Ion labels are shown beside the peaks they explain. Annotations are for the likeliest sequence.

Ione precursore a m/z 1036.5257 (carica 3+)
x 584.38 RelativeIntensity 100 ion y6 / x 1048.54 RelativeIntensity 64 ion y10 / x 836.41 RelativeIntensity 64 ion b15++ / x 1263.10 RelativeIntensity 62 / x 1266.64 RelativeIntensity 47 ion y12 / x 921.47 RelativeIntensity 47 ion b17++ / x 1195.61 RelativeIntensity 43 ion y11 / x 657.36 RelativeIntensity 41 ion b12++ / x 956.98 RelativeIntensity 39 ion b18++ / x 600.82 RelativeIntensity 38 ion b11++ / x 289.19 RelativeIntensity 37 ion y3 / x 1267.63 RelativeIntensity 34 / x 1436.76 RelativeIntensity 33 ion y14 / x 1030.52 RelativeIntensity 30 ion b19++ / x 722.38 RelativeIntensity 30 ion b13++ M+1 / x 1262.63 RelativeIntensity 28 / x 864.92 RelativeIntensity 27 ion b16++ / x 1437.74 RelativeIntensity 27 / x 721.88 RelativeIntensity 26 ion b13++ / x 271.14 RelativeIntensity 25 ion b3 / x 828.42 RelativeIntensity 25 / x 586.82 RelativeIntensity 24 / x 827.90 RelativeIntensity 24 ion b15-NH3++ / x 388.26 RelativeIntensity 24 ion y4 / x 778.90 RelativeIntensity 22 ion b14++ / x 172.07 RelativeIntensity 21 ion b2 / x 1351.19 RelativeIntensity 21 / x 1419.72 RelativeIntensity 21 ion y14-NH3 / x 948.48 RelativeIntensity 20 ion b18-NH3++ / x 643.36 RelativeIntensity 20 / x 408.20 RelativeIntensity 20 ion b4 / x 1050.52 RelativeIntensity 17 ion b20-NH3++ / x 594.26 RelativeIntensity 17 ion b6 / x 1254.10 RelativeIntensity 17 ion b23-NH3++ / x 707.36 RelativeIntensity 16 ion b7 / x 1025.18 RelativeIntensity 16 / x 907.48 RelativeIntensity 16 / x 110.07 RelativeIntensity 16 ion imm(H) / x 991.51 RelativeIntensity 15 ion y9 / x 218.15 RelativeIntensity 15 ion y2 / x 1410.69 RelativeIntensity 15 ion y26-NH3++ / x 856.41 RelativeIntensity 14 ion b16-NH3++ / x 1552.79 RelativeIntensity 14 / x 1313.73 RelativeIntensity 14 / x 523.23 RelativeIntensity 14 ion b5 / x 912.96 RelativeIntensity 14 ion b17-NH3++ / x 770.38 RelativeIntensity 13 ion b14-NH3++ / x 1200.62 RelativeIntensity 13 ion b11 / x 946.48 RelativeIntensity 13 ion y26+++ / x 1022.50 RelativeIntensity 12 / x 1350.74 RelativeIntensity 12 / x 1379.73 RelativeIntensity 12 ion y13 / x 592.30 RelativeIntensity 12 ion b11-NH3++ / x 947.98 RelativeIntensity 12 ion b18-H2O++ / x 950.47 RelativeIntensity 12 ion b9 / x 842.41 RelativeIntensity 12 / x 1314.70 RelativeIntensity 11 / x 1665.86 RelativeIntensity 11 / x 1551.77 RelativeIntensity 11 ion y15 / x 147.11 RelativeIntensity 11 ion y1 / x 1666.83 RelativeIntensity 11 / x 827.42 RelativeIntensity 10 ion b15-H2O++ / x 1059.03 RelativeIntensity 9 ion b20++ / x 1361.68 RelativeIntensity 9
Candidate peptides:
- NGVHDALKDHLIENN[Deamidated]GIAFGYEDPVVAAK - high
Mods: deamidation on N15
Molecular formula: C138H211N37O45
Calculated mass: 3106.5360 Da
Backbone bonds with an ion: 22 of 28
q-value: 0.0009
Protein match: Large ribosomal subunit protein uL10 (rplJ, A0A4P6HP54)
Position in protein: 64-92
Order not fixed by the main ion series: N1-G2, K8-D9, H10-L11, Y21-D23, P24-V25

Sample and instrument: Conditions of this sample: material: cells; genotype: wild type; treatment: electron donor: ethanol; dose: 20 mM; medium: sulfate basal medium with cobalt and vitamin B12; time: mid-exponential phase. The sample was digested using trypsin. Measured on Orbitrap Exploris 480 (HCD).